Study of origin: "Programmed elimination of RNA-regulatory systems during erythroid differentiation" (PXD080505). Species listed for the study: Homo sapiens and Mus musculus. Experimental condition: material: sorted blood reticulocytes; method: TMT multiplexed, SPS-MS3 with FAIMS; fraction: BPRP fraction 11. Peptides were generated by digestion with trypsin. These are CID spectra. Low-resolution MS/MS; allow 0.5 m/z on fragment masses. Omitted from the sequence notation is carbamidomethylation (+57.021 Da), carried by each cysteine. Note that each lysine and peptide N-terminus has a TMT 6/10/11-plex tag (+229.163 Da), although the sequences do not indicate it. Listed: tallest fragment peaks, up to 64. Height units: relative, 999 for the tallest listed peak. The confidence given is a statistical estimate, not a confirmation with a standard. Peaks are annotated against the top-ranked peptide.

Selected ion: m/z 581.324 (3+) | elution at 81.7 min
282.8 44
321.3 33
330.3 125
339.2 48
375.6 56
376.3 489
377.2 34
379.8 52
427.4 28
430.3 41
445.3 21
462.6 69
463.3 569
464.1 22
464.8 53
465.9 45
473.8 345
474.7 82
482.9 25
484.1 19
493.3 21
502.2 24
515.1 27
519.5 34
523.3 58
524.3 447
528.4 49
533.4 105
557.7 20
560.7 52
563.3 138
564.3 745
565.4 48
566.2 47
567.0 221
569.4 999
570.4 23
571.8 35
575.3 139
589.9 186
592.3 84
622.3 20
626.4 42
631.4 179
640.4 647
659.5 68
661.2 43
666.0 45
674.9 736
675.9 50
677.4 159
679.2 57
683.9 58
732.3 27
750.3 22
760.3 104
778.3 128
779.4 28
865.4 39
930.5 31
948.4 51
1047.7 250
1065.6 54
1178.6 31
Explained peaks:
376.3,y_1
463.3,y_2
1065.6,y_7
533.4,y_7++
563.3,b_3
677.4,b_4
640.4,b_9++
683.9,b_10++
445.3,y_2-H2O
1047.7,y_7-H2O
524.3,y_7-H2O++
631.4,b_9-H2O++
674.9,b_10-H2O++
377.2,y_1 M+1
Sequence: VM[+15.9949]SNVFENLSK 0.90
Elemental formula: C71[13C]8H130N16[15N]2O23S | Intensity explained: 45% | Bonds covered: 4 of 10 | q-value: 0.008 | Protein match: Centlein (CNTLN, Q9NXG0) | Residues: 852-862 | Stretches of unproven order: V1-S3, V5-L9